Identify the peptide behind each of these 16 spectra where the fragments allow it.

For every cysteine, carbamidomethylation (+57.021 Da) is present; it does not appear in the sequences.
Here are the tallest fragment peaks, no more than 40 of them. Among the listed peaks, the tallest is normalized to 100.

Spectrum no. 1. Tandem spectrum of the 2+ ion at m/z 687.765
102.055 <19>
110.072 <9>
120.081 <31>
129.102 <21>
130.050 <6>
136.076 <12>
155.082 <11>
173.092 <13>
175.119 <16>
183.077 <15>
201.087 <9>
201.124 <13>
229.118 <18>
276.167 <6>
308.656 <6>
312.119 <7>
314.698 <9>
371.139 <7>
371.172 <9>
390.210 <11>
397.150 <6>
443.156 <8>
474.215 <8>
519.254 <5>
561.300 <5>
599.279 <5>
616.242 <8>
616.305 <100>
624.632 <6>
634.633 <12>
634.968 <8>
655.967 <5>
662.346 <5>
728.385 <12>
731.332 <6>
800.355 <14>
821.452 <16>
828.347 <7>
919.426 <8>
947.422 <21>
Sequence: EAEFS(+79.97)DPENTR
Confidence in the match: 99%
Modified residues: phosphorylation on S5; Calculated monoisotopic mass: 1373.5137 Da; Cleavages seen: 7 of 10
Ion assignments:
102.055 <19> "a1"
110.072 <9> "n/a"
120.081 <31> "F immonium"
129.102 <21> "n/a"
130.050 <6> "n/a"
136.076 <12> "n/a"
155.082 <11> "n/a"
173.092 <13> "a2"
175.119 <16> "y1"
183.077 <15> "b2-H2O"
201.087 <9> "b2"
201.124 <13> "n/a"
229.118 <18> "n/a"
276.167 <6> "y2"
308.656 <6> "y5²⁺"
312.119 <7> "b3-H2O"
314.698 <9> "n/a"
371.139 <7> "n/a"
371.172 <9> "n/a"
390.210 <11> "y3"
397.150 <6> "n/a"
443.156 <8> "n/a"
474.215 <8> "y8-H3PO4²⁺"
519.254 <5> "y4"
561.300 <5> "n/a"
599.279 <5> "y5-NH3"
616.242 <8> "n/a"
616.305 <100> "y5"
624.632 <6> "n/a"
634.633 <12> "n/a"
634.968 <8> "n/a"
655.967 <5> "n/a"
662.346 <5> "n/a"
728.385 <12> "n/a"
731.332 <6> "y6"
800.355 <14> "y7-H3PO4"
821.452 <16> "n/a"
828.347 <7> "n/a"
919.426 <8> "n/a"
947.422 <21> "y8-H3PO4"

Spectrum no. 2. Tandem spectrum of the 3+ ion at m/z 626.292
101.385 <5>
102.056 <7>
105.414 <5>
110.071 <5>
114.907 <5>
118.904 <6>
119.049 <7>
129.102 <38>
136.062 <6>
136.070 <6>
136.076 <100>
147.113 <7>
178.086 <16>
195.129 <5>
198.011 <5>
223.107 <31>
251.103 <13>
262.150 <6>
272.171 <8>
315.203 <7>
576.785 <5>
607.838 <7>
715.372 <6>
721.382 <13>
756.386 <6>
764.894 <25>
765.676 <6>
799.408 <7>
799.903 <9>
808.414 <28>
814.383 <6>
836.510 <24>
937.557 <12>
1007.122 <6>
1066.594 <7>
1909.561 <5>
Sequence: YSSGGNFETPS(+79.97)KRAPAK
Confidence in the match: 75%
Could also be: YSSGGNFET(+79.97)PSKRAPAK [20%]
Localization is not certain.
Ion assignments under the best match:
101.385 <5> "n/a"
102.056 <7> "E immonium"
105.414 <5> "n/a"
110.071 <5> "n/a"
114.907 <5> "n/a"
118.904 <6> "n/a"
119.049 <7> "n/a"
129.102 <38> "y1-H2O"
136.062 <6> "n/a"
136.070 <6> "n/a"
136.076 <100> "Y immonium"
147.113 <7> "y1"
178.086 <16> "n/a"
195.129 <5> "n/a"
198.011 <5> "n/a"
223.107 <31> "a2"
251.103 <13> "b2"
262.150 <6> "n/a"
272.171 <8> "n/a"
315.203 <7> "y3"
576.785 <5> "n/a"
607.838 <7> "n/a"
715.372 <6> "n/a"
721.382 <13> "y14-H3PO4²⁺"
756.386 <6> "n/a"
764.894 <25> "y15-H3PO4²⁺"
765.676 <6> "n/a"
799.408 <7> "n/a"
799.903 <9> "n/a"
808.414 <28> "y16-H3PO4²⁺"
814.383 <6> "n/a"
836.510 <24> "y8-H3PO4"
937.557 <12> "y9-H3PO4"
1007.122 <6> "n/a"
1066.594 <7> "y10-H3PO4"
1909.561 <5> "n/a"

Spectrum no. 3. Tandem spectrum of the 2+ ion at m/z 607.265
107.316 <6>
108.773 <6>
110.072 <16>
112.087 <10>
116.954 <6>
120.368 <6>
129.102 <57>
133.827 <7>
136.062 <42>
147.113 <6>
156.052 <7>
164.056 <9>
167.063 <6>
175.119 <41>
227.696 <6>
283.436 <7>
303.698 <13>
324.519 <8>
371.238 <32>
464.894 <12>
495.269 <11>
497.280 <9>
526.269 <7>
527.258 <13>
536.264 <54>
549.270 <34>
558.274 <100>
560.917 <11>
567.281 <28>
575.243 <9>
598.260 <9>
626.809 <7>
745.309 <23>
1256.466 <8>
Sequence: no peptide assigned

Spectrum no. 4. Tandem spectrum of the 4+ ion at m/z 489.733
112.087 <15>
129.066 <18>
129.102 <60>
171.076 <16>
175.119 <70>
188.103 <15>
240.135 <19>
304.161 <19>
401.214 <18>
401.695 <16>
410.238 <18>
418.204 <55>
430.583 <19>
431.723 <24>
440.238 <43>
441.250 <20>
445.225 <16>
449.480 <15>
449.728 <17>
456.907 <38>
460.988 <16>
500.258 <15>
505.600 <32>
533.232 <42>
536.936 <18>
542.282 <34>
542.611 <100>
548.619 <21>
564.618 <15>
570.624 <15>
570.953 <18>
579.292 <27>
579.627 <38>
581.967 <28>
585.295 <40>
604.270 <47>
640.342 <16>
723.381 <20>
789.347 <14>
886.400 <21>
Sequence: NT(+79.97)QSFKRKPGQADNER
Confidence in the match: 70%
Could also be: NTQS(+79.97)FKRKPGQADNER [25%]
Localization is not certain.
Ion assignments under the best match:
112.087 <15> "R-NH3 immonium"
129.066 <18> "n/a"
129.102 <60> "n/a"
171.076 <16> "n/a"
175.119 <70> "y1"
188.103 <15> "n/a"
240.135 <19> "n/a"
304.161 <19> "y2"
401.214 <18> "n/a"
401.695 <16> "n/a"
410.238 <18> "n/a"
418.204 <55> "y3"
430.583 <19> "n/a"
431.723 <24> "n/a"
440.238 <43> "n/a"
441.250 <20> "n/a"
445.225 <16> "n/a"
449.480 <15> "n/a"
449.728 <17> "n/a"
456.907 <38> "n/a"
460.988 <16> "n/a"
500.258 <15> "n/a"
505.600 <32> "n/a"
533.232 <42> "y4"
536.936 <18> "n/a"
542.282 <34> "n/a"
542.611 <100> "n/a"
548.619 <21> "n/a"
564.618 <15> "n/a"
570.624 <15> "n/a"
570.953 <18> "n/a"
579.292 <27> "n/a"
579.627 <38> "n/a"
581.967 <28> "n/a"
585.295 <40> "n/a"
604.270 <47> "y5"
640.342 <16> "n/a"
723.381 <20> "y12²⁺"
789.347 <14> "y7"
886.400 <21> "y8"

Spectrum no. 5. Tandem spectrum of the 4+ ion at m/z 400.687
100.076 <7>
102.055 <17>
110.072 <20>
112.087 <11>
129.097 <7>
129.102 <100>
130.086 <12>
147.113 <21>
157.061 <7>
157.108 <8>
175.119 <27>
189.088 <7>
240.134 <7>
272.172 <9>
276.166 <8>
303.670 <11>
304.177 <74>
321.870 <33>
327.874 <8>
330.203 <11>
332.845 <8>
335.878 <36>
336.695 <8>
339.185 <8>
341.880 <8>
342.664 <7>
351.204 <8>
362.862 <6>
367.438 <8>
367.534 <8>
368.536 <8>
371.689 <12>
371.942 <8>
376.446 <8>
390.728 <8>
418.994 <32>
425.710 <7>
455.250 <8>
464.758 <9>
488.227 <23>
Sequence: no reliable match

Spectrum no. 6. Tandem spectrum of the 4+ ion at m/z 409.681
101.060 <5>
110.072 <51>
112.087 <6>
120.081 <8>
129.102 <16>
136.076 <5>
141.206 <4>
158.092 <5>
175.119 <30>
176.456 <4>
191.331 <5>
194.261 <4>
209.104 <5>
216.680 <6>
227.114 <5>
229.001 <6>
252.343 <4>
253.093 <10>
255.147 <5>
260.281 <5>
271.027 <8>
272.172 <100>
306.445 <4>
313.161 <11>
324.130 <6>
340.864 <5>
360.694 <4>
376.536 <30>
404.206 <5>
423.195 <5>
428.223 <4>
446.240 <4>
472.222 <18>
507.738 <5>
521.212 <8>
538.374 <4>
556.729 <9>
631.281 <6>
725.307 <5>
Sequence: no peptide assigned

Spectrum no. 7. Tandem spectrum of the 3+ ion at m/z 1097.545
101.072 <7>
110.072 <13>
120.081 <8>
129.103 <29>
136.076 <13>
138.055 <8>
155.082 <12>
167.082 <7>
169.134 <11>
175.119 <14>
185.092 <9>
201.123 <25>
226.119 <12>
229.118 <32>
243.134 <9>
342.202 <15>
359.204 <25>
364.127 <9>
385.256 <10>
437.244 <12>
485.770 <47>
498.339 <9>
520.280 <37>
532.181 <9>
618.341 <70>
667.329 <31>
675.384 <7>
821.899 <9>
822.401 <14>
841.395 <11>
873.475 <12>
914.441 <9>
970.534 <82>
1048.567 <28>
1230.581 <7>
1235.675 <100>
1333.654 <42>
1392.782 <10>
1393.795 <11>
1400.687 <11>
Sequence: no peptide assigned

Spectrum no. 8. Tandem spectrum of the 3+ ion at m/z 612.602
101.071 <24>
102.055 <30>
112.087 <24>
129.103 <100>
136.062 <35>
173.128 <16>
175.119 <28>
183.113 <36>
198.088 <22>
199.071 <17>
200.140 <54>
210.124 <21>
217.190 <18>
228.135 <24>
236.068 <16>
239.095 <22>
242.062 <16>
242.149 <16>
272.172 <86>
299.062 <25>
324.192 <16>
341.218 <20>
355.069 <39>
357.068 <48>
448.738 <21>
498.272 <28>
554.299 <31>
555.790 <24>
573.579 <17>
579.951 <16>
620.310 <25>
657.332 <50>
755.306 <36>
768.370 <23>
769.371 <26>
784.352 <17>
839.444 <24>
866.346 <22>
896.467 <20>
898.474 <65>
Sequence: none found

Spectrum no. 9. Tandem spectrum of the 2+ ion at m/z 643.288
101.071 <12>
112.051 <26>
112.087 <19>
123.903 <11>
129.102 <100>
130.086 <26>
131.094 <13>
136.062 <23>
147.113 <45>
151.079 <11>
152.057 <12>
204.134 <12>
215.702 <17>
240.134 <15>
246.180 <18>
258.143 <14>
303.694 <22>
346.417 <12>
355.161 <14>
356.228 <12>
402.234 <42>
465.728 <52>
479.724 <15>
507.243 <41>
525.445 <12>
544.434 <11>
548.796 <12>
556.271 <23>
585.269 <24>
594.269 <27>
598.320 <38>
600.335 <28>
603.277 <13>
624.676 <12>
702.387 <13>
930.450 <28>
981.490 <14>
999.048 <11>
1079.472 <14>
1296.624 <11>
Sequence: no peptide assigned

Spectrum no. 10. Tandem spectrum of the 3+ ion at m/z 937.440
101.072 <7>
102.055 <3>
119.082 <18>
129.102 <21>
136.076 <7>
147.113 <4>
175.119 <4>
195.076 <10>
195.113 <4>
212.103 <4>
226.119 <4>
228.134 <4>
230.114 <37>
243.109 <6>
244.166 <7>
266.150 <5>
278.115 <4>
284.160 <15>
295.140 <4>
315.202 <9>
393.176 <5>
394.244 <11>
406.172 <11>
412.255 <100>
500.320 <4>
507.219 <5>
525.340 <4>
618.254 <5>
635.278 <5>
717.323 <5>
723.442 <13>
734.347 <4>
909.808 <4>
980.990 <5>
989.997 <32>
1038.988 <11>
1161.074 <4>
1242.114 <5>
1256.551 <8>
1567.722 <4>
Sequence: not identified

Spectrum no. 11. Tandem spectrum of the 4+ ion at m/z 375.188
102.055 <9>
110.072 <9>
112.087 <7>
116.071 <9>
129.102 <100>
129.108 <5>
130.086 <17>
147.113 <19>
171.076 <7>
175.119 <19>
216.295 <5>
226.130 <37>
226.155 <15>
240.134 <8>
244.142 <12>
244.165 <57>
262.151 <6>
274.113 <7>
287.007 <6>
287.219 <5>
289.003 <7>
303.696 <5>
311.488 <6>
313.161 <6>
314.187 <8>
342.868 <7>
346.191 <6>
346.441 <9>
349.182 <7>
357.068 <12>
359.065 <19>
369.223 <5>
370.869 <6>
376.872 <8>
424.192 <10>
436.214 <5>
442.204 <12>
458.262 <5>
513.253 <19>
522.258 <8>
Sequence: RSS(+79.97)EEKSEKIPK
Confidence in the match: 45%
Could also be: RSSEEKS(+79.97)EKIPK [30%]; RS(+79.97)SEEKSEKIPK [20%]
Localization is not certain.
Ion assignments under the best match:
102.055 <9> "E immonium"
110.072 <9> "n/a"
112.087 <7> "R-NH3 immonium"
116.071 <9> "n/a"
129.102 <100> "y1-H2O"
129.108 <5> "n/a"
130.086 <17> "y1-NH3"
147.113 <19> "y1"
171.076 <7> "n/a"
175.119 <19> "n/a"
216.295 <5> "n/a"
226.130 <37> "b2-H2O"
226.155 <15> "y2-H2O"
240.134 <8> "n/a"
244.142 <12> "b2"
244.165 <57> "y2"
262.151 <6> "n/a"
274.113 <7> "n/a"
287.007 <6> "n/a"
287.219 <5> "n/a"
289.003 <7> "n/a"
303.696 <5> "n/a"
311.488 <6> "n/a"
313.161 <6> "b3-H3PO4"
314.187 <8> "n/a"
342.868 <7> "n/a"
346.191 <6> "n/a"
346.441 <9> "n/a"
349.182 <7> "n/a"
357.068 <12> "n/a"
359.065 <19> "n/a"
369.223 <5> "n/a"
370.869 <6> "n/a"
376.872 <8> "n/a"
424.192 <10> "n/a"
436.214 <5> "n/a"
442.204 <12> "b4-H3PO4"
458.262 <5> "internal SEKI"
513.253 <19> "n/a"
522.258 <8> "b9-H3PO4²⁺"

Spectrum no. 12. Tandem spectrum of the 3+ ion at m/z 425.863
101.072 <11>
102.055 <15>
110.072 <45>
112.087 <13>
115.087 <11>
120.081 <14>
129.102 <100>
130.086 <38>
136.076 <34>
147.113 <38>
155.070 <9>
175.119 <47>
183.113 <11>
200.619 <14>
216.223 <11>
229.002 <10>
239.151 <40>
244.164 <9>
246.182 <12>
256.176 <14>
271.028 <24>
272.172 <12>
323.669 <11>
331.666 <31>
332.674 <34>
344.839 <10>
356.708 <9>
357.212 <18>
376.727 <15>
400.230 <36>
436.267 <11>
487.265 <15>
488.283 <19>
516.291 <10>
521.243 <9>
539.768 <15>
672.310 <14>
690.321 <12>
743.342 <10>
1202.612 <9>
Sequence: VRYDS(+79.97)SNQVK
Confidence in the match: 65%
Could also be: VRYDSS(+79.97)NQVK [30%]
Localization is not certain.
Ion assignments under the best match:
101.072 <11> "Q immonium"
102.055 <15> "n/a"
110.072 <45> "n/a"
112.087 <13> "R-NH3 immonium"
115.087 <11> "n/a"
120.081 <14> "b2-NH3²⁺"
129.102 <100> "y1-H2O"
130.086 <38> "y1-NH3"
136.076 <34> "Y immonium"
147.113 <38> "y1"
155.070 <9> "n/a"
175.119 <47> "n/a"
183.113 <11> "n/a"
200.619 <14> "n/a"
216.223 <11> "n/a"
229.002 <10> "n/a"
239.151 <40> "b2-NH3"
244.164 <9> "n/a"
246.182 <12> "y2"
256.176 <14> "b2"
271.028 <24> "n/a"
272.172 <12> "n/a"
323.669 <11> "n/a"
331.666 <31> "n/a"
332.674 <34> "n/a"
344.839 <10> "n/a"
356.708 <9> "n/a"
357.212 <18> "y3-NH3"
376.727 <15> "n/a"
400.230 <36> "n/a"
436.267 <11> "n/a"
487.265 <15> "n/a"
488.283 <19> "y4"
516.291 <10> "n/a"
521.243 <9> "n/a"
539.768 <15> "y9-H3PO4²⁺"
672.310 <14> "n/a"
690.321 <12> "b6-H3PO4"
743.342 <10> "n/a"
1202.612 <9> "n/a"

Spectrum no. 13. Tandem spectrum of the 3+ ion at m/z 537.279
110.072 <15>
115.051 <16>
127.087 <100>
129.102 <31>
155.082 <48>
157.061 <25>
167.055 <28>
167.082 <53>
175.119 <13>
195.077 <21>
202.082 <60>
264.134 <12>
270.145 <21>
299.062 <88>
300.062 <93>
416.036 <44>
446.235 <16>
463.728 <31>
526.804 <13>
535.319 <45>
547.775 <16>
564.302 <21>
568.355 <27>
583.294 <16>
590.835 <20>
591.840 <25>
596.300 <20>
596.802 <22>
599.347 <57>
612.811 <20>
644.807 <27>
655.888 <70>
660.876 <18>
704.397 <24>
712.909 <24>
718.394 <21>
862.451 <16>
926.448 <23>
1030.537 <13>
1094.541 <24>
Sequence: no confident match

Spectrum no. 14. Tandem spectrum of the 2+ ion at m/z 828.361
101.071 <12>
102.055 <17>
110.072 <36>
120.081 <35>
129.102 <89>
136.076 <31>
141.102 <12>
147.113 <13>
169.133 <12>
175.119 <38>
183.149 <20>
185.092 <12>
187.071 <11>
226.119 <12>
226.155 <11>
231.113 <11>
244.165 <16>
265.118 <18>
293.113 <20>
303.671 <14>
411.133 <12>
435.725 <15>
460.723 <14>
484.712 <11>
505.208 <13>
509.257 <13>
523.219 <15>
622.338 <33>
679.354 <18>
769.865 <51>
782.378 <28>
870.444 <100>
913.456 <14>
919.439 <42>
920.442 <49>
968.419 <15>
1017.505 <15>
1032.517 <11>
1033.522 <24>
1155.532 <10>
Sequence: unidentified

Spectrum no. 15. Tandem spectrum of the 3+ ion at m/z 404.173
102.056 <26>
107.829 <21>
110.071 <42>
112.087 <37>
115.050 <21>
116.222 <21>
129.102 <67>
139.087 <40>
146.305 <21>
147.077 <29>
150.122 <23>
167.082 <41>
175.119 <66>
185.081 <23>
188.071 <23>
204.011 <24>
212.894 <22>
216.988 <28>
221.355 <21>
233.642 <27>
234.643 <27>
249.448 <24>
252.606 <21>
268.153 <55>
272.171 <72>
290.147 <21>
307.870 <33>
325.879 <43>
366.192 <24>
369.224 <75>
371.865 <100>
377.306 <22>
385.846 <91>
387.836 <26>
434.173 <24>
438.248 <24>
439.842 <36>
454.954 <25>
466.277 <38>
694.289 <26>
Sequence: none found

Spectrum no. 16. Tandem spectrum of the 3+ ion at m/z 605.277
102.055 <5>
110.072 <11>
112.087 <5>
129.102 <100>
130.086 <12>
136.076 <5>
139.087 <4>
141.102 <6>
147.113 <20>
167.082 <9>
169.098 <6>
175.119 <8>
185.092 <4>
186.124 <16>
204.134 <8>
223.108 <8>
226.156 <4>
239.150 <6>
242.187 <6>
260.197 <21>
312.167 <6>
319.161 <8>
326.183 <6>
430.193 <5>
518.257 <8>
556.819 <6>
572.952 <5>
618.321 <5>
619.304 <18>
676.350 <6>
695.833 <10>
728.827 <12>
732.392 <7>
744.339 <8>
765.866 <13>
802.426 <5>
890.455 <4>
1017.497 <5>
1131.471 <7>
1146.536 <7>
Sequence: no reliable match

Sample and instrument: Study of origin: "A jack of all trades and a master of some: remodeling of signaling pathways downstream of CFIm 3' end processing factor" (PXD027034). The sample analysed here came from Homo sapiens. Source instrument: Q Exactive HF.